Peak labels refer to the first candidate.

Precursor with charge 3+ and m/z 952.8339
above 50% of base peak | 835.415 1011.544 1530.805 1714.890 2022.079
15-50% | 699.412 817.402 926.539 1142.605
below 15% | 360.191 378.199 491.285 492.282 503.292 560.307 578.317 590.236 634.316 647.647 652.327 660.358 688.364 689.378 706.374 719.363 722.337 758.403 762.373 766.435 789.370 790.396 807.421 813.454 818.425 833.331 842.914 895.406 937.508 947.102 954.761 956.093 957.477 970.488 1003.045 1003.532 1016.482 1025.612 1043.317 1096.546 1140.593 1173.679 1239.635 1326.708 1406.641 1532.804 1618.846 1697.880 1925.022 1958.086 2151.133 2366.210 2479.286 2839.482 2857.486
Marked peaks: 503.292 (y5); 699.412 (y7); 813.454 (y8); 926.539 (y9); 1025.612 (y10); 660.358 (y12(2+)); 1530.805 (y14); 1714.890 (y16); 1925.022 (y18); 2022.079 (y19); 1011.544 (y19(2+)); 2151.133 (y20); 2366.210 (y22); 2479.286 (y23); 378.199 (b3); 491.285 (b4); 578.317 (b5); 706.374 (b6); 835.415 (b7); 1142.605 (b10); 1958.086 (y19-CH4SO); 360.191 (b3-H2O); 560.307 (b5-H2O); 688.364 (b6-H2O); 817.402 (b7-H2O); 807.421 (a7); 492.282 (int(PPLPS))
Top hit: YTILSQEPPLPSPNM(+15.99)FVINPVTGGIR (prob. 99%)
Mods: oxidation on M15 | Explained intensity: 77% | Bond coverage: 14 of 25 | Order taken from the database: Y1-I3, P9-L10, P11-S12, P13-N14, M15-F16, P20-V21, T22-R26

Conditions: Proteins were subjected to digestion with trypsin. Instrument: timsTOF Pro.